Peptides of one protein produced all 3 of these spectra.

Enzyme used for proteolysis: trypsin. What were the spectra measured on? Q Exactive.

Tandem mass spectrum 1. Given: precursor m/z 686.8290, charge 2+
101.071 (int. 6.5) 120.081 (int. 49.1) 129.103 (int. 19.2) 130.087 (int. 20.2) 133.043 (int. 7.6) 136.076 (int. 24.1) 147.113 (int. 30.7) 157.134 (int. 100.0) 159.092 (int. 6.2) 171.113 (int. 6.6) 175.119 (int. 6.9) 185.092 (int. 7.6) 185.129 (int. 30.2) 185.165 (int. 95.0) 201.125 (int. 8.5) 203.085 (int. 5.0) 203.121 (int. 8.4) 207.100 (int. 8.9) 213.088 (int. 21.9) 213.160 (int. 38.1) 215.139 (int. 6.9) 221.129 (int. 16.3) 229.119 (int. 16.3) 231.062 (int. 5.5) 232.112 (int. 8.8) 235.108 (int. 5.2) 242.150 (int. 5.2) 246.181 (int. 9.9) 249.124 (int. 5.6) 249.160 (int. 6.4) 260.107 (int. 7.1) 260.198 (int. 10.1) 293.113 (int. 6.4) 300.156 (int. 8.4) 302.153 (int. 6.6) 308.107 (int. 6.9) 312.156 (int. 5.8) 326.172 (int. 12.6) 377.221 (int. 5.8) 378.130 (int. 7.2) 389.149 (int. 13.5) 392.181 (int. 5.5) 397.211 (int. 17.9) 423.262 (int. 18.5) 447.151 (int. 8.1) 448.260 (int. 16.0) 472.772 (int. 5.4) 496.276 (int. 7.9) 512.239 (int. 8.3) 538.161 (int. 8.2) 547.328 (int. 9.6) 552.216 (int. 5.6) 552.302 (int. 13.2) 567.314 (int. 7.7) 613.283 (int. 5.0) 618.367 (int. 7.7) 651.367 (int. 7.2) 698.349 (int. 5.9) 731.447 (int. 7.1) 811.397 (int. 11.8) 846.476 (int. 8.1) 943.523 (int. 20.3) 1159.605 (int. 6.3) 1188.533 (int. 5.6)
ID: ALDDFC(cam)VEYIK
Match probability: 99%
Could also be: none
Peaks accounted for: imm. F 120.081 | y1-H2O+ 129.103 | y1-NH3+ 130.087 | imm. C(cam) 133.043 | imm. Y 136.076 | y1+ 147.113 | a2+ 157.134 | b2+ 185.129 | y2+ 260.198 | b3+ 300.156 | int. DDF 378.130 | int. C(cam)VE 389.149 | int. VEY 392.181 | y3+ 423.262 | int. DDFC(cam) 538.161 | int. C(cam)VEY 552.216 | y4+ 552.302 | y5+ 651.367 | y6+ 811.397 | y9+ 1188.533
Probable co-eluting peptide: VLTDPDLAVAMVK, charge 2, m/z 686.38; its peaks: b2+ 213.160 | y2+ 246.181 | y3+ 377.221 | y4+ 448.260 | y5+ 547.328 | y6+ 618.367 | y7+ 731.447 | y8+ 846.476 | y11+ 1159.605

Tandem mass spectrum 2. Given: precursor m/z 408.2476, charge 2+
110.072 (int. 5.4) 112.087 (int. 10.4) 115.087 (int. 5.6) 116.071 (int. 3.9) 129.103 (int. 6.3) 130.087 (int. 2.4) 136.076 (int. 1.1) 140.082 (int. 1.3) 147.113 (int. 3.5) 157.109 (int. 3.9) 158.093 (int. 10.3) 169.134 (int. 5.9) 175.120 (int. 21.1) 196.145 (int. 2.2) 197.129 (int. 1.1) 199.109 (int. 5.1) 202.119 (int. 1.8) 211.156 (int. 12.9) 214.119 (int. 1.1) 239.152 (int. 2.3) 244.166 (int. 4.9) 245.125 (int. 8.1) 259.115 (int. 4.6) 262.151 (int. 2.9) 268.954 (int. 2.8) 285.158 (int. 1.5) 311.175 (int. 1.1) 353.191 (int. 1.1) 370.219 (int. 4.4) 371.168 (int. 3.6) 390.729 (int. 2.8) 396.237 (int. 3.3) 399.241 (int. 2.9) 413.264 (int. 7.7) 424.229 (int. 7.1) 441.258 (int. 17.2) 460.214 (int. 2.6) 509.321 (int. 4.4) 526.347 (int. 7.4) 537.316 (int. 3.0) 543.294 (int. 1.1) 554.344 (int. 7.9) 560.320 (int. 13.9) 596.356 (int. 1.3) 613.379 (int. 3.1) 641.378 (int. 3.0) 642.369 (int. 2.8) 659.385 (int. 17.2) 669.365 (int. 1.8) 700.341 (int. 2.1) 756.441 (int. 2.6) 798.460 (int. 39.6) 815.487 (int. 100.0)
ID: RVNAISR
Match probability: 99%
Could also be: none
Peaks accounted for: imm. R-NH3 112.087 | y1-H2O+ 157.109 | y1-NH3+ 158.093 | y1+ 175.120 | b2-NH3+ 239.152 | y2-NH3+ 245.125 | y2+ 262.151 | int. VNA 285.158 | b3-NH3+ 353.191 | b3+ 370.219 | precursor-H2O++ 399.241 | a4+ 413.264 | b4-NH3+ 424.229 | b4+ 441.258 | a5+ 526.347 | b5-NH3+ 537.316 | y5-NH3+ 543.294 | b5+ 554.344 | y5+ 560.320 | a6+ 613.379 | b6+ 641.378 | y6+ 659.385 | precursor+ 815.487

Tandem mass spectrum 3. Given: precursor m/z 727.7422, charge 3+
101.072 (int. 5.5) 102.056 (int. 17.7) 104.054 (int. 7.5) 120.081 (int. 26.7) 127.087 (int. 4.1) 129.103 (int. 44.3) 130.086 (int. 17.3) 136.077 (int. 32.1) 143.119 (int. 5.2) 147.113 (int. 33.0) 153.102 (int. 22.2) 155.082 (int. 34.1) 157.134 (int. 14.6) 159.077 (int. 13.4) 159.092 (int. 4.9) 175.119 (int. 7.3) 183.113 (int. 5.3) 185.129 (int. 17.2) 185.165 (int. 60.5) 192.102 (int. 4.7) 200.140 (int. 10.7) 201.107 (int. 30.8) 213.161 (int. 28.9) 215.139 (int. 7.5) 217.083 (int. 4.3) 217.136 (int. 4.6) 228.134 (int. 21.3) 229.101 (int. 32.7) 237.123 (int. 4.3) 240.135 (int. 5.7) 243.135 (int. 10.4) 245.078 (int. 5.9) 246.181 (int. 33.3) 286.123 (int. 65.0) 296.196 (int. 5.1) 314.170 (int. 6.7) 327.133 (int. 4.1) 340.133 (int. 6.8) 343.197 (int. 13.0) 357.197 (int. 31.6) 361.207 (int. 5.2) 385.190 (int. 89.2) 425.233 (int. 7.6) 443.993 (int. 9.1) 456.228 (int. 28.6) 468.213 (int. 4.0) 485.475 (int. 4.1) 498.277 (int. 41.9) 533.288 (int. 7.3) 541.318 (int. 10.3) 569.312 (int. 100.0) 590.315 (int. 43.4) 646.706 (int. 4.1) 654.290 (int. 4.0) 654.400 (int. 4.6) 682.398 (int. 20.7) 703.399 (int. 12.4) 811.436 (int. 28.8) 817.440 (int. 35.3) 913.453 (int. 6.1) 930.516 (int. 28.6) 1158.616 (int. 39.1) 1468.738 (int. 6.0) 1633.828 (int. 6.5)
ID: LVPGMVIAIEPMINLGTADVK
Match probability: 99%
Could also be: none
Peaks accounted for: imm. E 102.056 | imm. M 104.054 | y1-H2O+ 129.103 | y1-NH3+ 130.086 | y1+ 147.113 | a2+ 185.165 | b2+ 213.161 | y2+ 246.181 | int. PGM 286.123 | int. AIE 314.170 | y3-H2O+ 343.197 | y3+ 361.207 | int. VPGM 385.190 | int. PMIN 456.228 | b5+ 498.277 | y5+ 533.288 | int. PMINL 569.312 | y6+ 590.315 | y7+ 703.399 | y8+ 817.440 | y9+ 930.516 | y11+ 1158.616

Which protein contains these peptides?
Methionine aminopeptidase (map, A0AA87TFE0, Treponema medium).

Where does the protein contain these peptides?
ALDDFCVEYIK (39-49), RVNAISR (142-148), LVPGMVIAIEPMINLGTADVK (193-213).

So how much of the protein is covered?
They cover 15% of the protein, 39 of its 254 residues.